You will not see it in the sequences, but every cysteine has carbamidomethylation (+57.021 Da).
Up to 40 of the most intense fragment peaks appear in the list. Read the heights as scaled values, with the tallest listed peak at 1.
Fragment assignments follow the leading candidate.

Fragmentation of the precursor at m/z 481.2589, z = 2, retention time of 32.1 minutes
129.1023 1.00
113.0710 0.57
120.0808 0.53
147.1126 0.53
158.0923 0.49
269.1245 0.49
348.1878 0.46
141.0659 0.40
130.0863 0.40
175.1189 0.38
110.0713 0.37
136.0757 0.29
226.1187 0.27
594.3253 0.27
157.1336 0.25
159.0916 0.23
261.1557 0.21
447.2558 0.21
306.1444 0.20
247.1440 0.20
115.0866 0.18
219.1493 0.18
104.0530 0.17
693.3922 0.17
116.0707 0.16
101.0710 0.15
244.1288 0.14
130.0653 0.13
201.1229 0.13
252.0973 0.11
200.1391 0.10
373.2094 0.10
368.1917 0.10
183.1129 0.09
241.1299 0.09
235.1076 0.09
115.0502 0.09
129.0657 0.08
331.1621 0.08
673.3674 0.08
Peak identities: 147.1126 [y_1 +K] | 261.1557 [y_2 +N] | 348.1878 [y_3 +S] | 447.2558 [y_4 +V] | 594.3253 [y_5 +F] | 693.3922 [y_6 +V] | 141.0659 [b_1 +[Carbamyl]-P] | 269.1245 [b_2 +Q] | 368.1917 [b_3 +V] | 129.1023 [y_1-H2O] | 130.0863 [y_1-NH3] | 244.1288 [y_2-NH3] | 331.1621 [y_3-NH3] | 252.0973 [b_2-NH3] | 113.0710 [a_1] | 241.1299 [a_2] | 219.1493 [int. VF-CO] | 247.1440 [int. VF] | 101.0710 [imm Q] | 120.0808 [imm F]
Putative peptide: [Carbamyl]-PQVFVSNK (0.99)
Mass error: +0.4 ppm
Species: Homo sapiens
Neutral mass: 960.503 Da
Stretches of unproven order: none

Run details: Species sampled: Homo sapiens. Sample conditions: clinical group: histologically normal; time: adult; material: CD4+ T cells; extract: basic reversed-phase peptide fractionation; method: basic reversed-phase fractionation, LTQ Orbitrap Velos; fraction: 04. Proteins were proteolysed with trypsin. MS2 fragmentation method: HCD.